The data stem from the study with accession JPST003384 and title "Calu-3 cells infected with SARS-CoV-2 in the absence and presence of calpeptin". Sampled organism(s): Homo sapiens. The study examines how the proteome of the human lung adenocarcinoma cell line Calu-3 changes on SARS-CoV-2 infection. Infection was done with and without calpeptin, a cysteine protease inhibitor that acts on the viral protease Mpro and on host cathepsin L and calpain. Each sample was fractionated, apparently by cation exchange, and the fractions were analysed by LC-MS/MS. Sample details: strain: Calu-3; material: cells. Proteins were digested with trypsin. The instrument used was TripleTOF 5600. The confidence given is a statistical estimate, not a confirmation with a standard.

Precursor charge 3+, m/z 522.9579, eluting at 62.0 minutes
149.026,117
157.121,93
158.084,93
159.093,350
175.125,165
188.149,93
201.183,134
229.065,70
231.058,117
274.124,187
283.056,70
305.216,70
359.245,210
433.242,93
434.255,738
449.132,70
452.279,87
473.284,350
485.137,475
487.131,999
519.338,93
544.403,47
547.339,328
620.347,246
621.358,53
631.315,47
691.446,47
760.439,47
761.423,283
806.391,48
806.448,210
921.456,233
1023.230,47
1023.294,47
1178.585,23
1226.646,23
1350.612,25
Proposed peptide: (+304.21)-EIVDWFNALR
Match confidence: firm
Also possible: nothing close
Modifications: an iTRAQ 8-plex tag on the N-terminus; Calculated monoisotopic mass: 1565.8509 Da; Bond coverage: 7 of 9; Stretches of unproven order: A8-R10
Peaks accounted for:
149.026,117 ?
157.121,93 ?
158.084,93 ?
159.093,350 W immonium
175.125,165 ?
188.149,93 ?
201.183,134 ?
229.065,70 ?
231.058,117 ?
274.124,187 ?
283.056,70 ?
305.216,70 ?
359.245,210 y(3)
433.242,93 ?
434.255,738 b(1)
449.132,70 ?
452.279,87 ?
473.284,350 y(4)
485.137,475 ?
487.131,999 ?
519.338,93 a(2)
544.403,47 ?
547.339,328 b(2)
620.347,246 y(5)
621.358,53 ?
631.315,47 ?
691.446,47 ?
760.439,47 ?
761.423,283 b(4)
806.391,48 ?
806.448,210 ?
921.456,233 y(7)
1023.230,47 ?
1023.294,47 ?
1178.585,23 ?
1226.646,23 ?
1350.612,25 ?